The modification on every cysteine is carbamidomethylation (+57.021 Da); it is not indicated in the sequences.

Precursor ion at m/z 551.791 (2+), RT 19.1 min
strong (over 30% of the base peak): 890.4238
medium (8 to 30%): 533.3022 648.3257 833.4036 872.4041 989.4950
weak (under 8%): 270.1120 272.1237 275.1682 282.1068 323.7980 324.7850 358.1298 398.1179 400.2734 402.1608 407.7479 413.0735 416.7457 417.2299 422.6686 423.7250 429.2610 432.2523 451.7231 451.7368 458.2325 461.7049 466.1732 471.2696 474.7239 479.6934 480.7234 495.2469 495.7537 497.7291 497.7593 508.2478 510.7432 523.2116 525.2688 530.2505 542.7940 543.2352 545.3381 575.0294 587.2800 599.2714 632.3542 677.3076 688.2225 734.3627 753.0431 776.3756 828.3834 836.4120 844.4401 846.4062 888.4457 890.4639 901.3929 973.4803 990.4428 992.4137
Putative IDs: {"IVGGQDTSLGR": "99%"}
Mods: none | Backbone bonds with an ion: 7 of 10 | Observed mass: 1101.567 Da | Stretches of unproven order: S8-R11
Explained peaks:
y4	432.2523
y5	533.3022
y6	648.3257
y7	776.3756
y8	833.4036
y9	890.4238
y10	989.4950
y10^2+	495.2469
y9-H2O	872.4041
prec-H2O^2+	542.7940
int(GGQD)	358.1298
int(GQDT)	402.1608

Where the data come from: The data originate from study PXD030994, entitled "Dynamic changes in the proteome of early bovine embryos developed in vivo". Taxon: Bos taurus. Digestion was done with trypsin. Which instrument? timsTOF Pro.